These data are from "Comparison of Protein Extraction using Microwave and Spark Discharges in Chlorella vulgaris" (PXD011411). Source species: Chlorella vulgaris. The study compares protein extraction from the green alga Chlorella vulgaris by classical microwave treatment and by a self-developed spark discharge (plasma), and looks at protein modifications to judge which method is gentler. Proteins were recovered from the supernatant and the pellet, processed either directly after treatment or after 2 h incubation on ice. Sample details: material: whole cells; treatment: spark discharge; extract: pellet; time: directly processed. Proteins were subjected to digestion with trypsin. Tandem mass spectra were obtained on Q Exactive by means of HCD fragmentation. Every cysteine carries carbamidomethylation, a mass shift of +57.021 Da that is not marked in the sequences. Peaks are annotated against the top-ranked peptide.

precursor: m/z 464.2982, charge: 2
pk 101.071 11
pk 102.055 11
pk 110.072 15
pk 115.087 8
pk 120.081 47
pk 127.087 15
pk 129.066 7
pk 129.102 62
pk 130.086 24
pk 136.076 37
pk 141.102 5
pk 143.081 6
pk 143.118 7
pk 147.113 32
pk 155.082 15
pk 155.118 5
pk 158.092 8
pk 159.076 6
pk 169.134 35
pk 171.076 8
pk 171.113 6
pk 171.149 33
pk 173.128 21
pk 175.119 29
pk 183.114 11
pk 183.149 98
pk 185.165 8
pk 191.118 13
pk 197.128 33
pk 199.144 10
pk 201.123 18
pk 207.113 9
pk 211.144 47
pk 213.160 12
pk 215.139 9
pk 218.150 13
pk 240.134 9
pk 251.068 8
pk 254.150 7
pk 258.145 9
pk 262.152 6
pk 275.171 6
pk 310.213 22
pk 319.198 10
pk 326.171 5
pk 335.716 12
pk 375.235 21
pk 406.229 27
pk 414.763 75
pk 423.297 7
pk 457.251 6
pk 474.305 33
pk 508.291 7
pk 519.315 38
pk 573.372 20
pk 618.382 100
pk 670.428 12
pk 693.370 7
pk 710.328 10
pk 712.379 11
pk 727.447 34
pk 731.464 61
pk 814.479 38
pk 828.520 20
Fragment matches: y1 +K at 147.113, y2 +A at 218.150, y3 +T at 319.198, y4 +S at 406.229, y5 +L at 519.315, y6 +V at 618.382, y7 +I at 731.464, y8 +P at 828.520, y8++ at 414.763, b2 +VP at 197.128, b3 +I at 310.213, y1-H2O at 129.102, y1-NH3 at 130.086, y2-NH3 at 201.123, a2 at 169.134, internal PIVL at 423.297
Putative peptide: VPIVLSTAK - confident, 99%
Modifications: none | Elemental formula: C43H78N10O12 | Explained intensity: 42% | Backbone bonds with an ion: 8 of 8 | Protein: Uncharacterized protein (D9Q98_009174, A0A9D4TNZ0) | Position in protein: 38-46 | Organism: Chlorella vulgaris